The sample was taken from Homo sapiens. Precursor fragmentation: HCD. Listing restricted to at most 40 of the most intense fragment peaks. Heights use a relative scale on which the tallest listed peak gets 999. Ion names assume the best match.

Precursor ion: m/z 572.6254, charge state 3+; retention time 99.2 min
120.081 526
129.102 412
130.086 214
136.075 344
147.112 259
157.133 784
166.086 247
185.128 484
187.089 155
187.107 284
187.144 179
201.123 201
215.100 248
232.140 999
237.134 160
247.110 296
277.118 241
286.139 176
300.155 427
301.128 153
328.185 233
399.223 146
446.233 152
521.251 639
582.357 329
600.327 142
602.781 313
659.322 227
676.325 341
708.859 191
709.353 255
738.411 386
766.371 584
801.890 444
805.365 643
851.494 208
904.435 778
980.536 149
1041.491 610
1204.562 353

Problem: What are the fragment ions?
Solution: 232.14 -> y2+ +GR, 446.23 -> y4+ +VD, 676.33 -> y6+ +TE, 805.37 -> y7+ +E, 904.44 -> y8+ +V, 1041.49 -> y9+ +H, 521.25 -> y9++, 1204.56 -> y10+ +Y, 602.78 -> y10++, 659.32 -> y11++ +L, 708.86 -> y12++ +V, 766.37 -> y13++ +D, 801.89 -> y14++ +A, 185.13 -> b2+ +LA, 300.16 -> b3+ +D, 399.22 -> b4+ +V, 157.13 -> a2+, 187.11 -> internal DV-CO, 215.10 -> internal DV, 237.13 -> internal HV, 286.14 -> internal ADV, 301.13 -> internal YH, 328.19 -> internal DVL, 136.08 -> imm. Y

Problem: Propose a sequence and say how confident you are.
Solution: LADVLYHVETEVDGR
Match confidence: 99%

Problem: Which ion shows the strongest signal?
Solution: The m/z 232.140 peak is y2+, meaning the last 2 residues (GR), charge 1+.

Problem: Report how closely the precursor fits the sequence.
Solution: The calculated m/z equals 572.6248; accordingly, the error equals +1.0 ppm.